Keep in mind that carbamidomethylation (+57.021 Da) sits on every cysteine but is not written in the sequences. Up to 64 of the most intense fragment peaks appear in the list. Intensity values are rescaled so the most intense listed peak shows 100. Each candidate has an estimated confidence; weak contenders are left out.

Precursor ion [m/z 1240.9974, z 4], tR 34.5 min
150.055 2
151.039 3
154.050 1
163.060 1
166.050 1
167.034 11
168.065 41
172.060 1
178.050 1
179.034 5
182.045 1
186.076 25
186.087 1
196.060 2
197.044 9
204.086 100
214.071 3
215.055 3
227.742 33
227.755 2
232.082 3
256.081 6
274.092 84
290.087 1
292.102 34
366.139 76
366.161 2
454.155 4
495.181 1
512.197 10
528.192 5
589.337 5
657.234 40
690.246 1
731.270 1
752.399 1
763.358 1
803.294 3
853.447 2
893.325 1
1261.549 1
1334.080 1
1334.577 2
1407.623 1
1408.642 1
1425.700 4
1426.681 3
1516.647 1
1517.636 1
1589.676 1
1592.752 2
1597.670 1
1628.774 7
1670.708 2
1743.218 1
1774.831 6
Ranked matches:
#1 N[Glycan:HexNAc6Hex8Fuc1NeuAc3]ESLETYPLTMK at M+1, 90%
Mods: an N-glycan of composition HexNAc6Hex8Fuc1NeuAc3 on N1
Elemental formula: C197H319N23O120S
Calculated mass: 4958.9287 Da
Observed mass: 4959.960 Da (M+1 peak)
Order taken from the database: N1-E5, P8-K12
Interpreted peaks:
168.07,HexNAc-2H2O
186.08,HexNAc-H2O
204.09,HexNAc
274.09,NeuAc-H2O
292.10,NeuAc
366.14,HexHexNAc
512.20,HexHexNAcFuc
528.19,Hex2HexNAc
589.34,y5
657.23,HexHexNAcNeuAc
752.40,y6
853.45,y7
1425.70,Y0
1628.77,Y1
1774.83,Y1+Fuc

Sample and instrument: The peptides result from digestion with trypsin. Peptide fragmentation: HCD.